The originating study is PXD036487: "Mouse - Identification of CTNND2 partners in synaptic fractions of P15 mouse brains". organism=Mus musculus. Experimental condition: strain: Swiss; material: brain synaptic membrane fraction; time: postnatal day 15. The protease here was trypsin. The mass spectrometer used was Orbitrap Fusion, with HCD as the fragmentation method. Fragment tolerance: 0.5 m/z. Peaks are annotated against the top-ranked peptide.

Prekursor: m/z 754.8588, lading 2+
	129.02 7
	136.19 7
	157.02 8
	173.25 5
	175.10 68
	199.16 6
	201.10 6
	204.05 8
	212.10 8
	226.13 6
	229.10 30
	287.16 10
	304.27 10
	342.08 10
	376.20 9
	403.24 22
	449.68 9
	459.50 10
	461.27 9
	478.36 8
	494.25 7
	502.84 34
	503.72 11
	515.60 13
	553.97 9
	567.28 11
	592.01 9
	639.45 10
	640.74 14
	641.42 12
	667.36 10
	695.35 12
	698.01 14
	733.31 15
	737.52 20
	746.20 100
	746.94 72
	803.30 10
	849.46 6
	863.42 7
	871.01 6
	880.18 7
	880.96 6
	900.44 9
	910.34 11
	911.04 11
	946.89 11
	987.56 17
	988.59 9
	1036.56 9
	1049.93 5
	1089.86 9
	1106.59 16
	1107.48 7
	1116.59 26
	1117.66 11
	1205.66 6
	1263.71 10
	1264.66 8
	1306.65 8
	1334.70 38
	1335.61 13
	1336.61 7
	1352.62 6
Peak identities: y1 +R = 175.10, y2 +E = 304.27, y3 +V = 403.24, y7++ = 459.50, y8++ +S = 502.84, y9++ +E = 567.28, y10++ +F = 640.74, y11++ +N = 698.01, b2 +NN = 229.10, b3 +F = 376.20, b7 = 849.46, b9 +QE = 1106.59, b9++ = 553.97, b10 +V = 1205.66, b11 +E = 1334.70, y1-H2O = 157.02, y2-NH3 = 287.16, y7-NH3 = 900.44, y8-NH3 = 987.56, y9-NH3 = 1116.59, b2-NH3 = 212.10, a2 = 201.10, a11 = 1306.65, p-H2O++ = 746.20, y8-NH3 isotope = 988.59, b9 isotope = 1107.48, y9-NH3 isotope = 1117.66, b11 isotope = 1335.61
Potential peptides:
1) NNFESTRQEVER	99%
Mods: none
Intensity explained: 58%
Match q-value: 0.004
Taxon: Mus musculus
Observed mass: 1507.703 Da
Order not shown by the fragments: T6-R7, Q8-E9